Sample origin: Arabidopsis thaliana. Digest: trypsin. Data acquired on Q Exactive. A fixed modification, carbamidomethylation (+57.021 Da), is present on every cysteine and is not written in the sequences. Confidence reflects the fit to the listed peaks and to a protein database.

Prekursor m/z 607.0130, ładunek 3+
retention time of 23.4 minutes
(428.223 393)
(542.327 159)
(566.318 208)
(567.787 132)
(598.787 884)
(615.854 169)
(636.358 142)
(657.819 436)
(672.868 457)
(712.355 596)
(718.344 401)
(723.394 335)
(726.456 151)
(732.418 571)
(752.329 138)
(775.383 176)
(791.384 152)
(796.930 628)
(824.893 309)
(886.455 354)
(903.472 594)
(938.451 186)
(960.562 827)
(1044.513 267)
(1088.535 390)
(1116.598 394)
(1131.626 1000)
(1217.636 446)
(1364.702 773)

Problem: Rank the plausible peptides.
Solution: IIFTNVGNPHALGQKPL (0.99)

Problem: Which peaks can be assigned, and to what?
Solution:
542.33: y5
726.46: y7
960.56: y9
1131.63: y11
566.32: y11++
615.85: y12++
672.87: y13++
723.39: y14++
796.93: y15++

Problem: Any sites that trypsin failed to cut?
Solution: None were missed.

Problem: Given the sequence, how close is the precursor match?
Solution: Using the theoretical m/z of 607.0123, one obtains an error of +1.1 ppm.

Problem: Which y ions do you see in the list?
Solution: y5, y7, y9, y11, y12, y13, y14 and y15.

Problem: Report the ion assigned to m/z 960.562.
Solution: The identity of the m/z 960.562 peak is y9: the last 9 residues (PHALGQKPL), charge 1+.